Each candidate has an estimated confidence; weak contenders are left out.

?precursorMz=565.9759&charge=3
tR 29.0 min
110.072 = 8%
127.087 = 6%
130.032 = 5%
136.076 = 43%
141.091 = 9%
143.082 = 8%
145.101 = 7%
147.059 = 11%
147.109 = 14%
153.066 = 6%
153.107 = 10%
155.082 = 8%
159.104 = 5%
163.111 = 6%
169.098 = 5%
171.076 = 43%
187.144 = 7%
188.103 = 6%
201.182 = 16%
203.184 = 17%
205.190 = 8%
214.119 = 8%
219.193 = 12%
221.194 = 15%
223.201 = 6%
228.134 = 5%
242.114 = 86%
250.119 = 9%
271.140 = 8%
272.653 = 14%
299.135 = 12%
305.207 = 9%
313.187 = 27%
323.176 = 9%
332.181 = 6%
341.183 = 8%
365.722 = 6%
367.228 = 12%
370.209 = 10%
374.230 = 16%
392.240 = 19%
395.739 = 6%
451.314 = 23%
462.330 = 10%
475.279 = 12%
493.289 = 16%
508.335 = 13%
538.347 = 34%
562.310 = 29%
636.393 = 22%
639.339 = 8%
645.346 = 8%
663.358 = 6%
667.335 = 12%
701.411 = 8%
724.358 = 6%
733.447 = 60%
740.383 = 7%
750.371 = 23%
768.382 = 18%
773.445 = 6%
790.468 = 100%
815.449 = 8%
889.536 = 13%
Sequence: (itraq8)-STC(pam)TINYSK(itraq8) (highly likely)
Modifications: an iTRAQ 8-plex tag on the N-terminus, propionamide on C3 and an iTRAQ 8-plex tag on K9 | Calculated monoisotopic mass: 1694.9123 Da | Precursor error: -3.8 ppm | Intensity explained: 23% | Backbone bonds with an ion: 8 of 8 | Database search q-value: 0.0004 | From protein: Alpha-aminoadipic semialdehyde dehydrogenase (ALDH7A1, A0A452DWP9) | Residues: 520-528 | Species: Capra hircus
Interpreted peaks:
Imm-Y 136.076
b_1 392.240
y_1 451.314
b_2-H2O 475.279
b_2 493.289
y_2 538.347
a_3 639.339
b_3 667.335
y_3 701.411
a_4 740.383
b_4-H2O 750.371
b_4 768.382
y_4 815.449

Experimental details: This one is from Capra hircus. The sample: strain: Anhui white goat; material: ovary; itraq mix: prepubertal and pubertal ovaries. Proteolysis: trypsin. Acquired on Q Exactive HF.